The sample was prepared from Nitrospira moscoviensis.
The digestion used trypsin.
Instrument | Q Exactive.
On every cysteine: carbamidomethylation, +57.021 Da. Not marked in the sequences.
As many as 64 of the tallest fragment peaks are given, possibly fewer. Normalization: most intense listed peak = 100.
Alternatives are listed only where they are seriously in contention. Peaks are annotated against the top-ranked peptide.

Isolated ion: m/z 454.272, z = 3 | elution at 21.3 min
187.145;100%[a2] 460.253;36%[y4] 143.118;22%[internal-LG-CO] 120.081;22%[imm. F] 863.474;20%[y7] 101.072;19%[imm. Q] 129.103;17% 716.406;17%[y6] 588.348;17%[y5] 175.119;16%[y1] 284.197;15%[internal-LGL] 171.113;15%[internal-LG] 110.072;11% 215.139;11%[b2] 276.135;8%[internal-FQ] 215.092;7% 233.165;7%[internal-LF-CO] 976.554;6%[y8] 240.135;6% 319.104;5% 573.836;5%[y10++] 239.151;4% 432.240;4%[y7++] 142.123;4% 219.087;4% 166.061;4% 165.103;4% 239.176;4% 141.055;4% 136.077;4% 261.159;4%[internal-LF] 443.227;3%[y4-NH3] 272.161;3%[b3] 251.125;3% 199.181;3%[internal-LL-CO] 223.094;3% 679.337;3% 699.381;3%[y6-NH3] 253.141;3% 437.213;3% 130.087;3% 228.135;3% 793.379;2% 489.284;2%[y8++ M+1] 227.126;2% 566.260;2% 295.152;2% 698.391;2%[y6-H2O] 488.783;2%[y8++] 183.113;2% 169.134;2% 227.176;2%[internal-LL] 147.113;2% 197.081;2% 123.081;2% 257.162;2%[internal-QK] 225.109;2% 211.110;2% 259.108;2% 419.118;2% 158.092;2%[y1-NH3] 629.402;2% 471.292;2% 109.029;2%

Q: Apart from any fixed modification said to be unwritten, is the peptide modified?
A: No, there is none to report.

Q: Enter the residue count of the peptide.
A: Number of residues: 12.

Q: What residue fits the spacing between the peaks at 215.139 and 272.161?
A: Taking the difference yields 57.022, in agreement with glycine (G), residue mass 57.021.

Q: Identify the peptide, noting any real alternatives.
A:
  TLGLLFQKPSTR, very strong

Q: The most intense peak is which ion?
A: The peak at m/z 187.145 belongs to a2, i.e. the first 2 residues (TL), charge 1+, minus CO.

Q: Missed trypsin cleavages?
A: Zero missed sites.

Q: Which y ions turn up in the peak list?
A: y1, y4, y5, y6, y7, y8 and y10.

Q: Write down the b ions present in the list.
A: b2 and b3.